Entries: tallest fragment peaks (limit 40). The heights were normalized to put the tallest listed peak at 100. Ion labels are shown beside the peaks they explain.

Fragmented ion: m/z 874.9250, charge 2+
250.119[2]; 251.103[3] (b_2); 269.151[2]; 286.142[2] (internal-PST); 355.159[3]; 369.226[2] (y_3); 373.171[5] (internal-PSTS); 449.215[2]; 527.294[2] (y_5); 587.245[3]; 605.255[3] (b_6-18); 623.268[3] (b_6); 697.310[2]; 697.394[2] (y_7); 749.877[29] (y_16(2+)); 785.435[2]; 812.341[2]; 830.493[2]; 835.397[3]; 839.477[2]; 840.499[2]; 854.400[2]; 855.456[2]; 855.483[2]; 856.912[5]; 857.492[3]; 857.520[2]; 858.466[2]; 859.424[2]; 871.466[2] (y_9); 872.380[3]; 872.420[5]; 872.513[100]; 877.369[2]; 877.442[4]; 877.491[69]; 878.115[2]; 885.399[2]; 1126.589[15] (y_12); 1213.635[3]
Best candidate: SYPSTSPASSSAVTGPPR [probable, 90%]
Elemental formula: C74H117N21O28 | Monoisotopic mass: 1747.8377 Da | Share of listed intensity explained: 23% | Bond coverage: 6 of 17 | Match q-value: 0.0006

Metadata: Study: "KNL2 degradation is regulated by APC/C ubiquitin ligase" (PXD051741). Material from Arabidopsis thaliana was analysed. Sample details: extract: IgG bead affinity purification, in-gel tryptic digest. The peptides come from proteins digested with trypsin. Instrument of acquisition: maXis.